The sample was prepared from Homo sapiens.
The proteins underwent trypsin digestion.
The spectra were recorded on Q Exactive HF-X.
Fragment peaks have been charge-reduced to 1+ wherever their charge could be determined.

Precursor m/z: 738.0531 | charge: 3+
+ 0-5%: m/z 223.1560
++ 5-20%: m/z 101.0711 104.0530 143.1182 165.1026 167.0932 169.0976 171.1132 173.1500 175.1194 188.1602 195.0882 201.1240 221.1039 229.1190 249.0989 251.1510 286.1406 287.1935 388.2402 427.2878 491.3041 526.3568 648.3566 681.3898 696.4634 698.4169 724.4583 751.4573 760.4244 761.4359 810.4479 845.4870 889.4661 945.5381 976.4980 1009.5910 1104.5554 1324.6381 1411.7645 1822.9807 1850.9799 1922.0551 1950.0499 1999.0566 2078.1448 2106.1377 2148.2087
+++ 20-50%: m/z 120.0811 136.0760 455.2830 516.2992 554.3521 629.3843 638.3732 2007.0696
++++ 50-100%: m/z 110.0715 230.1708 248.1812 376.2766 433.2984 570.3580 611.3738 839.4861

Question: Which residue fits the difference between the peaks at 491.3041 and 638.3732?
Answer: The spacing of 147.0691 matches phenylalanine (F), whose residue mass is 147.0684.

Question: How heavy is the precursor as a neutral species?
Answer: The expression (m/z − 1.00728) × 3 evaluates to 2211.137 Da.

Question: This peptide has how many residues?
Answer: Peptide length = 15 residues.

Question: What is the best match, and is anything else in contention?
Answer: (tmt)-SAQIMESQYGHLFDK(tmt)
P(correct): 99%

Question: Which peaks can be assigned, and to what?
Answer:
y1+: 376.2766
y2+: 491.3041
y3+: 638.3732
y4+: 751.4573
y6+: 945.5381
b2+: 388.2402
b3+: 516.2992
b4+: 629.3843
b5+: 760.4244
b6+: 889.4661
b7+: 976.4980
b8+: 1104.5554
b10+: 1324.6381
b4-H2O+: 611.3738
imm Q: 101.0711
imm M: 104.0530
imm H: 110.0715
imm F: 120.0811
imm Y: 136.0760
whole tag: 230.1708

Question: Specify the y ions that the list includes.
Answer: y1, y2, y3, y4 and y6.

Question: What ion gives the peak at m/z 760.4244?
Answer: m/z 760.4244: b5+, the first 5 residues (SAQIM), charge 1+.